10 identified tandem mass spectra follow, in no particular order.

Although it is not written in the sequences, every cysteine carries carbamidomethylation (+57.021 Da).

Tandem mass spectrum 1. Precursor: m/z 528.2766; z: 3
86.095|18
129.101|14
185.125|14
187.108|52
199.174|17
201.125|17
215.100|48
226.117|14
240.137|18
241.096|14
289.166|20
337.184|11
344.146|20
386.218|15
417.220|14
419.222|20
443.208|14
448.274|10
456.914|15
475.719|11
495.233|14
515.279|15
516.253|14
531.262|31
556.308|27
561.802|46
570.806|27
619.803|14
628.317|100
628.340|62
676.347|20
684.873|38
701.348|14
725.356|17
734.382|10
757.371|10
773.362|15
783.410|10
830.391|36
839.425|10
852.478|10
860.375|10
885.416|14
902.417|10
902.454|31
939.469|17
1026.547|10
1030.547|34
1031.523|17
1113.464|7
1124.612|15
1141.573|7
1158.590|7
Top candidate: DVLPQKEEINQGGR, 0.99
Peaks accounted for: 289.166 [y3+], 417.220 [y4+], 531.262 [y5+], 902.417 [y8+], 1030.547 [y9+], 1158.590 [y10+], 628.317 [y11++], 684.873 [y12++], 456.914 [y12+++], 215.100 [b2+], 939.469 [b8+], 676.347 [b12++], 885.416 [y8-NH3+], 443.208 [y8-NH3++], 1141.573 [y10-NH3+], 619.803 [y11-NH3++], 187.108 [a2+], 226.117 [internal PQ], 86.095 [imm. L/I]

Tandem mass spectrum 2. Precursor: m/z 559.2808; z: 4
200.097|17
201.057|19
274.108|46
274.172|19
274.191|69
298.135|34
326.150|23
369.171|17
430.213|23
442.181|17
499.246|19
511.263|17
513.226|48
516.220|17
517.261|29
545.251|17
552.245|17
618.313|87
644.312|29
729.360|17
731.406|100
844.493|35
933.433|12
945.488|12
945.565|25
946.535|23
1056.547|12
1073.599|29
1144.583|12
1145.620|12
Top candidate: TGDAISVMSEVAQTLLTQDVR, 0.90
Peaks accounted for: 274.191 [y2+], 618.313 [y5+], 731.406 [y6+], 844.493 [y7+], 1073.599 [y9+], 945.488 [y17++], 274.108 [b3+], 545.251 [b6+], 644.312 [b7+], 517.261 [a6+]

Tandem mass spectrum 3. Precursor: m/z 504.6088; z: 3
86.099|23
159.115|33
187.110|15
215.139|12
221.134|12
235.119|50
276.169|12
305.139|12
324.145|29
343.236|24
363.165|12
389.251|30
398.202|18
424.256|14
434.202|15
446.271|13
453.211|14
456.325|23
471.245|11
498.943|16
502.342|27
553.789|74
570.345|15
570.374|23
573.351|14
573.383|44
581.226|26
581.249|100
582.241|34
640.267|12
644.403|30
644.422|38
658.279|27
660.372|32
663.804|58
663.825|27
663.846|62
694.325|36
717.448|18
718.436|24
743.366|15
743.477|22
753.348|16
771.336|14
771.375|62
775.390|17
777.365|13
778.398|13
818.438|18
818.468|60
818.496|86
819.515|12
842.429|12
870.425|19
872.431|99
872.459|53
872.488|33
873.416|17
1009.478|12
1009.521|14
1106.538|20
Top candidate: HWQEITFNLPVK, 0.90
Peaks accounted for: 343.236 [y3+], 456.325 [y4+], 818.468 [y7+], 324.145 [b2+], 581.249 [b4+], 694.325 [b5+], 434.202 [b3-H2O+], 777.365 [b6-H2O+], 86.099 [imm. L/I]

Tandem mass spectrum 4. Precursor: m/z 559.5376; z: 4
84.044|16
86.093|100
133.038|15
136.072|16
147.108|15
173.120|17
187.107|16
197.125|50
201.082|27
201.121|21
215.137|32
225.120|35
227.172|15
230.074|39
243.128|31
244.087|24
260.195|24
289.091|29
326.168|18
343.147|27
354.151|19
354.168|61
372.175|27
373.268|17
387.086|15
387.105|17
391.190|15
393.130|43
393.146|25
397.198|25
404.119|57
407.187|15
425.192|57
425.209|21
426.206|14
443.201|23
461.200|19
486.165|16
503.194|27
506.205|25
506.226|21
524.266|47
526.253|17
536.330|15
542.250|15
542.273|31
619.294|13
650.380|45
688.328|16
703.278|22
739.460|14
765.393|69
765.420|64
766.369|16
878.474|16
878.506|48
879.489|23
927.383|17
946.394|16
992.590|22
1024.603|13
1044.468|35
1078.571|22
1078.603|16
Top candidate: ELEAVCQDVLSLLDNYLIK, 0.90
Peaks accounted for: 260.195 [y2+], 650.380 [y5+], 765.420 [y6+], 878.506 [y7+], 1078.603 [y9+], 372.175 [b3+], 542.273 [b5+], 1044.468 [b9+], 225.120 [b2-H2O+], 354.168 [b3-H2O+], 425.209 [b4-H2O+], 524.266 [b5-H2O+], 927.383 [b8-H2O+], 215.137 [a2+], 404.119 [internal CQD], 506.226 [internal LDNY], 84.044 [imm. E-H2O]

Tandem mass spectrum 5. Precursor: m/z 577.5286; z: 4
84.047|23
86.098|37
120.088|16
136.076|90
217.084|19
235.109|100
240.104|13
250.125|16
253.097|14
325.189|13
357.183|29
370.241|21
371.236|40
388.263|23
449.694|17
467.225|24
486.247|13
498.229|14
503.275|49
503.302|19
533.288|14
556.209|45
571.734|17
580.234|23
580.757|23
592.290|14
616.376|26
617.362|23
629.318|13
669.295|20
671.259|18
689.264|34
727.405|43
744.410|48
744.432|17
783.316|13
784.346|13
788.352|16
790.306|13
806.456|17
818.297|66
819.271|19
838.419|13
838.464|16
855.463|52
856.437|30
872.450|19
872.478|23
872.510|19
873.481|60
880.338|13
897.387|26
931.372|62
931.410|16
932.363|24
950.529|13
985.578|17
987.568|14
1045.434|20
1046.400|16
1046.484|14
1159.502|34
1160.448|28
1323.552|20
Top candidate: DFSSHDEINNYLQQIDQLK, 0.99
Peaks accounted for: 388.263 [y3+], 503.275 [y4+], 616.376 [y5+], 744.432 [y6+], 872.478 [y7+], 985.578 [y8+], 689.264 [b6+], 818.297 [b7+], 931.372 [b8+], 1045.434 [b9+], 580.234 [b10++], 371.236 [y3-NH3+], 486.247 [y4-NH3+], 727.405 [y6-NH3+], 855.463 [y7-NH3+], 556.209 [b5-H2O+], 571.734 [b10-NH3++], 235.109 [a2+], 790.306 [a7+], 253.097 [internal HD], 86.098 [imm. L/I], 136.076 [imm. Y]

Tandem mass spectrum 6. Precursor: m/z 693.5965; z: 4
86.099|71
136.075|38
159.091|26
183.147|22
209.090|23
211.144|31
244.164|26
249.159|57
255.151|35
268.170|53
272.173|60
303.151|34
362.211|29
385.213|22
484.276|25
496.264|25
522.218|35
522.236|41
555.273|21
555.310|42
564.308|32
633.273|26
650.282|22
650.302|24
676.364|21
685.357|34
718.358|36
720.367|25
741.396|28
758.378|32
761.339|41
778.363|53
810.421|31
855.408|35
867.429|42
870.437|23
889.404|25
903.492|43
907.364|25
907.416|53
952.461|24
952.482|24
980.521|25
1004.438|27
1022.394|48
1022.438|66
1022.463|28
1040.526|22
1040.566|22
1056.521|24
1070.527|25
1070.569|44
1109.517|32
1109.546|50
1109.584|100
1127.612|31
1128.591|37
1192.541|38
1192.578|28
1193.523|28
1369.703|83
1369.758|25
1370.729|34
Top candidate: WLSTRPEVASIEPLGLDEQQCSQK, 0.90
Peaks accounted for: 362.211 [y3+], 522.236 [y4+], 650.302 [y5+], 778.363 [y6+], 907.416 [y7+], 1022.438 [y8+], 1192.541 [y10+], 741.396 [b6+], 870.437 [b7+], 1040.566 [b9+], 1127.612 [b10+], 564.308 [b10++], 1369.703 [b12+], 685.357 [b12++], 633.273 [y5-NH3+], 761.339 [y6-NH3+], 889.404 [y7-H2O+], 1004.438 [y8-H2O+], 952.482 [b8-NH3+], 1109.584 [b10-H2O+], 676.364 [b12-H2O++], 810.421 [b15-NH3++], 272.173 [a2+], 268.170 [internal PLG], 86.099 [imm. L/I], 159.091 [imm. W]

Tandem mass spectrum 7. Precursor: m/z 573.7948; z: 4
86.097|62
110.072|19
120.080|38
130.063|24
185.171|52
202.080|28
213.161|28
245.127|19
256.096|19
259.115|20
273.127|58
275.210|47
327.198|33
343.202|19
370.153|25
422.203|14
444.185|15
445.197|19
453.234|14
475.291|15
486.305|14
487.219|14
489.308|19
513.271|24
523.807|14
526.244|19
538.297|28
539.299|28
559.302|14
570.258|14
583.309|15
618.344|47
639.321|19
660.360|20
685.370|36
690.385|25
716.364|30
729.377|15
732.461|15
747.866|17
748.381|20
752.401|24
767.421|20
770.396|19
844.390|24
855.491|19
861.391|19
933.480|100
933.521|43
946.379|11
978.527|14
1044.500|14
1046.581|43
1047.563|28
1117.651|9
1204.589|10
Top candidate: LVNWSCTLNSAISDIEVDKK, 0.90
Peaks accounted for: 275.210 [y2+], 489.308 [y4+], 618.344 [y5+], 933.480 [y8+], 1046.581 [y9+], 559.302 [y10++], 213.161 [b2+], 327.198 [b3+], 861.391 [b7+], 86.097 [imm. L/I]

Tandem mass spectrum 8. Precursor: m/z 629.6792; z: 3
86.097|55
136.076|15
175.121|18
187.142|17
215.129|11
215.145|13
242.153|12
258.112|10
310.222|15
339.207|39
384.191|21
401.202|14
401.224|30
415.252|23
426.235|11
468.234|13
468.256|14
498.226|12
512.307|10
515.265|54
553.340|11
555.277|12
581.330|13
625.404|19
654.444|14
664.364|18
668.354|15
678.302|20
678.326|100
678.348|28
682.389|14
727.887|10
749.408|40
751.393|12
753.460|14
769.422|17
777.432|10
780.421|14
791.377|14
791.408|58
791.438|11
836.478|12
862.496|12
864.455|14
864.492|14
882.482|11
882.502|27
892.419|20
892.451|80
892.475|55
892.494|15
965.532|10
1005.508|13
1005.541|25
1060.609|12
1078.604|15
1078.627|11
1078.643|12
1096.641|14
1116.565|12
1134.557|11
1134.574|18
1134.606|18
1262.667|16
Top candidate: ITISPLQELTLYNPER, 0.99
Peaks accounted for: 175.121 [y1+], 401.224 [y3+], 515.265 [y4+], 678.326 [y5+], 791.408 [y6+], 892.451 [y7+], 1005.541 [y8+], 1134.574 [y9+], 1262.667 [y10+], 780.421 [y13++], 415.252 [b4+], 512.307 [b5+], 625.404 [b6+], 753.460 [b7+], 882.502 [b8+], 1096.641 [b10+], 384.191 [y3-NH3+], 498.226 [y4-NH3+], 1116.565 [y9-H2O+], 727.887 [y12-H2O++], 864.492 [b8-H2O+], 1078.604 [b10-H2O+], 187.142 [a2+], 242.153 [internal LQ], 258.112 [internal QE], 339.207 [internal PLQ], 426.235 [internal SPLQ], 581.330 [internal PLQEL], 86.097 [imm. L/I], 136.076 [imm. Y]

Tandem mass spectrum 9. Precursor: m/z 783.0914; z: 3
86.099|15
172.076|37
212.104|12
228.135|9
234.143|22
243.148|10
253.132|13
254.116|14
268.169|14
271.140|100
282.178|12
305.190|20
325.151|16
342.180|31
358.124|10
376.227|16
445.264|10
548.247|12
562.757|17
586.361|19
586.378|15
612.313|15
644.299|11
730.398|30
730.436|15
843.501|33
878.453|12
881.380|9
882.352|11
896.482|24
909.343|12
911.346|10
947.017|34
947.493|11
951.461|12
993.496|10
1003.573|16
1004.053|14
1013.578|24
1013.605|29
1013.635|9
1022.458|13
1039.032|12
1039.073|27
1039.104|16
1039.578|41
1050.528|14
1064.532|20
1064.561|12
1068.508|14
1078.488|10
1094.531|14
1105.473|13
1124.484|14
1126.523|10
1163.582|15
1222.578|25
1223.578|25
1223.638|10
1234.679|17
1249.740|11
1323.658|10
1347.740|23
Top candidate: NGVALTALDQDHVAVLGSPLAASK, 0.90
Peaks accounted for: 234.143 [y2+], 305.190 [y3+], 376.227 [y4+], 586.361 [y6+], 730.398 [y8+], 843.501 [y9+], 1013.605 [y11+], 1249.740 [y13+], 896.482 [y18++], 947.017 [y19++], 1003.573 [y20++], 1039.073 [y21++], 172.076 [b2+], 271.140 [b3+], 342.180 [b4+], 1347.740 [y14-NH3+], 253.132 [b3-H2O+], 254.116 [b3-NH3+], 325.151 [b4-NH3+], 243.148 [a3+], 228.135 [internal GVA], 86.099 [imm. L/I], 1039.578 [y21++ iso1]

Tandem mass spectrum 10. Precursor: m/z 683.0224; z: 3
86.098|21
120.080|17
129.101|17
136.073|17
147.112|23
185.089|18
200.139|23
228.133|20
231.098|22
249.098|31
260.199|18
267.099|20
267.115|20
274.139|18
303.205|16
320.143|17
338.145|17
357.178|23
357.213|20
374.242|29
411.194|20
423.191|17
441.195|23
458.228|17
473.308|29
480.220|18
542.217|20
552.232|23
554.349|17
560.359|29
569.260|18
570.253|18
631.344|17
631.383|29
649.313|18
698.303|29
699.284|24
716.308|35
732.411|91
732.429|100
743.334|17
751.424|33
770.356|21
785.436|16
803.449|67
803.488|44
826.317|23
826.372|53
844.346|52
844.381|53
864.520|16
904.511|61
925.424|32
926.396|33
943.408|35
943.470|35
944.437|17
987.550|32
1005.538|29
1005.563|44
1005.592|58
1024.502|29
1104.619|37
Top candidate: QVETEEAGVVTTATASVNLK, 0.99
Peaks accounted for: 147.112 [y1+], 260.199 [y2+], 374.242 [y3+], 473.308 [y4+], 631.383 [y6+], 732.429 [y7+], 803.449 [y8+], 904.511 [y9+], 1005.563 [y10+], 1104.619 [y11+], 228.133 [b2+], 357.178 [b3+], 458.228 [b4+], 716.308 [b6+], 844.381 [b8+], 129.101 [y1-H2O+], 357.213 [y3-NH3+], 785.436 [y8-H2O+], 987.550 [y10-H2O+], 441.195 [b4-NH3+], 569.260 [b5-H2O+], 698.303 [b6-H2O+], 699.284 [b6-NH3+], 826.372 [b8-H2O+], 925.424 [b9-H2O+], 926.396 [b9-NH3+], 1024.502 [b10-H2O+], 200.139 [a2+], 231.098 [internal ET], 274.139 [internal TTA], 86.098 [imm. L/I]

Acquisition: Sample organism: Homo sapiens. Proteolysis: trypsin. Spectra from TripleTOF 5600.